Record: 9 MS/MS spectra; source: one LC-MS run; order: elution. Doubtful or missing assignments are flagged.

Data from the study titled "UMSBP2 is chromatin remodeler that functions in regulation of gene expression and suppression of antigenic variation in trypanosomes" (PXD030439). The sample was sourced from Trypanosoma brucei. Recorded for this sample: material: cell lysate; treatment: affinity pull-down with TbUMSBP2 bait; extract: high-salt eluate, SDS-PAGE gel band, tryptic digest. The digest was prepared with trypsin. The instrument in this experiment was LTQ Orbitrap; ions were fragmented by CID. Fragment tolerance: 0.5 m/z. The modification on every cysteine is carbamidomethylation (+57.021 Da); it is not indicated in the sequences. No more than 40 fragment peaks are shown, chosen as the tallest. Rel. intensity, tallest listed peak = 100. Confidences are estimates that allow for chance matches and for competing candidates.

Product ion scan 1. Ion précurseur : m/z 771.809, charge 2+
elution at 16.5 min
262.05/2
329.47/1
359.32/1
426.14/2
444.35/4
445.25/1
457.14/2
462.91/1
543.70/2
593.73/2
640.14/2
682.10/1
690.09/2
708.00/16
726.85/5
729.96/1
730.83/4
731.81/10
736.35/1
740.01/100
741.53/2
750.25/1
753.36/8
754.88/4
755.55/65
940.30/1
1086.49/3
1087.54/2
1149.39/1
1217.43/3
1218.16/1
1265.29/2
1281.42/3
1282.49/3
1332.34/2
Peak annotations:
- y2 +DK, 262.05
- y8, 1086.49
- y8^2, 543.70
- y9^2 +V, 593.73
- b10, 1281.42
- y8 isotope, 1087.54
Likeliest peptide: (-17.03)-QM(+15.99)VVCCNKM(+15.99)DDK (very likely, 90%)
Bond coverage: 3 of 11

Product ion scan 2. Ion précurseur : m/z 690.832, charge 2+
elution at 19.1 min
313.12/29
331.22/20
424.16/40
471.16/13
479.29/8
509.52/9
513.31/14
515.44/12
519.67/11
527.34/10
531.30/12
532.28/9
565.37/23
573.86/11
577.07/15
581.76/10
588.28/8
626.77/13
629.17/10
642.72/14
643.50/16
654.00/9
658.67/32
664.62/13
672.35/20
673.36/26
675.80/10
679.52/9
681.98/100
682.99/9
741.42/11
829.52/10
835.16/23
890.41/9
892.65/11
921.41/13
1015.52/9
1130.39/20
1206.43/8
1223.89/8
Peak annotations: none
Likeliest peptide: no confident match

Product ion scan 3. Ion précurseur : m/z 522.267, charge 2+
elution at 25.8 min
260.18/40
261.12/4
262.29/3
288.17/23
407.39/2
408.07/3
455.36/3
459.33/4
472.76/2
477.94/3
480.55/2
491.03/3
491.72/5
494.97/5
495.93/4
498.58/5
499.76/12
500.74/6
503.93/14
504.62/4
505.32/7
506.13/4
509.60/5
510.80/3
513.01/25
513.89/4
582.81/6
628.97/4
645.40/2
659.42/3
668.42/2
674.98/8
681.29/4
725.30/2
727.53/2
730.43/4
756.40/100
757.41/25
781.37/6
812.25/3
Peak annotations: none
Likeliest peptide: not identified

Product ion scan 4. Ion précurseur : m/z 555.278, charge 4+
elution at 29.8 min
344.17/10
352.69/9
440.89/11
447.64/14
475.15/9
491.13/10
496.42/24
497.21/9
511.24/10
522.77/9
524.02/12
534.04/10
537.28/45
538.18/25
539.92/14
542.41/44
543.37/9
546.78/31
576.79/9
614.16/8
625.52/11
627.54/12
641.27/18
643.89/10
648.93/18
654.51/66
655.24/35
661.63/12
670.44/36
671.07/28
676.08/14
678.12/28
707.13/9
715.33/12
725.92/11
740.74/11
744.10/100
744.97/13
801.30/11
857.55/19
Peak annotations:
- y13^2, 670.44
- y14^2 +F, 744.10
- y17^3 +CNI, 625.52
- y18^3 +S, 654.51
- b6-NH3 or b12-H2O^2, 715.33
- y16^2 or b16-H2O^2, 857.55
Likeliest peptide: WASCNIFSTQDHAAAAIAKR (very likely, 90%)
Bond coverage: 4 of 19; From protein: Adenosylhomocysteinase (Tb11.01.1350, Q383X0); Position in protein: 73-92; Taxon: Trypanosoma brucei

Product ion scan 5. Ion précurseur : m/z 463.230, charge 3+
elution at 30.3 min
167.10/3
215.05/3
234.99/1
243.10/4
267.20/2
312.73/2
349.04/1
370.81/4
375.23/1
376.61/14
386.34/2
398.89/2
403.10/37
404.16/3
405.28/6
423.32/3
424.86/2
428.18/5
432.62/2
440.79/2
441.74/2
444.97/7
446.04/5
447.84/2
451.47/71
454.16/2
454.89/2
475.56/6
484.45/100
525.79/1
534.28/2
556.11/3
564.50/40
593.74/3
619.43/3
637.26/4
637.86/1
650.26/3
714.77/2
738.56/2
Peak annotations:
- y7^2, 405.28
- y9^2 +GT, 484.45
- y10^2 +C, 564.50
- y10^3, 376.61
- b6, 650.26
- b3-H2O, 403.10
- b3-H2O isotope, 404.16
Likeliest peptide: EMCGTADLLHLK (very likely, 90%)
Bond coverage: 4 of 11; From protein: aspartyl aminopeptidase (Tb03.3K10.500, Q57V45); Position in protein: 423-434; Taxon: Trypanosoma brucei

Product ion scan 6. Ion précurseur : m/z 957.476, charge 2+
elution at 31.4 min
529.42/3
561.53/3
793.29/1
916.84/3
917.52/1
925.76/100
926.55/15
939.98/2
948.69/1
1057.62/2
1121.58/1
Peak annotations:
- y9^2, 561.53
- b8, 793.29
Likeliest peptide: FAGMISADRM(+15.99)PGLQFTR (toss-up, 55%); alternatively another sequence or form (toss-up, 45%)

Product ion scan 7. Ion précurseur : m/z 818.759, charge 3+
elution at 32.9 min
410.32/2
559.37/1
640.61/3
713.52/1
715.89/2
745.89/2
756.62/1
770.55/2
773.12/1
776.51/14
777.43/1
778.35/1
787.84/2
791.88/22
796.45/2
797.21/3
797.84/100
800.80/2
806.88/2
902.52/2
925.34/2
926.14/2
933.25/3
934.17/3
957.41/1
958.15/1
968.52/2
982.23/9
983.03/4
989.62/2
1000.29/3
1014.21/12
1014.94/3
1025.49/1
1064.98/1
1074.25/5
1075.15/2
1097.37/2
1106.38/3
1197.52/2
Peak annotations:
- y13^2, 776.51
- b7, 902.52
- b16^2, 1014.21
- b18^2 +PS, 1106.38
Likeliest peptide: LREQYPDRIM(+15.99)M(+15.99)TFSIIPSPK (very likely, 90%)
Bond coverage: 3 of 19; From protein: Tubulin beta chain (TB927.1.2330, Q4GYY6); Position in protein: 155-174; Taxon: Trypanosoma brucei

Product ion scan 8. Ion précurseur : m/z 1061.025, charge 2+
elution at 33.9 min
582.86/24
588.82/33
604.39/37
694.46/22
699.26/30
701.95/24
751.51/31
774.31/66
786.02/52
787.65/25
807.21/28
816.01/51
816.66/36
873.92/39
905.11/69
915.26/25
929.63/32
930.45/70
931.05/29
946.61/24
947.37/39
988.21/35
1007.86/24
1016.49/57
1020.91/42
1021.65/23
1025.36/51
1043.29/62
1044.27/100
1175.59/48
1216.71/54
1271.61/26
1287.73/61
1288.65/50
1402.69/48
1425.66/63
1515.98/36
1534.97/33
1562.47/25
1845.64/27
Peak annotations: none
Likeliest peptide: unknown

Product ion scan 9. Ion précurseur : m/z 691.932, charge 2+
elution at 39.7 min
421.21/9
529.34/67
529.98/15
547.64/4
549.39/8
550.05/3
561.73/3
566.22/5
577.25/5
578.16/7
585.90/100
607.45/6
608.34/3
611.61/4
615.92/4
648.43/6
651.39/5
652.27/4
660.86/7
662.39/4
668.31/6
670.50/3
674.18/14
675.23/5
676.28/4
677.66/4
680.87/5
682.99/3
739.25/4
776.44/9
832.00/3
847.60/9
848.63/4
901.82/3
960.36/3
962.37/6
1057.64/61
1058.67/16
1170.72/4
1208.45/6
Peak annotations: none
Likeliest peptide: no confident match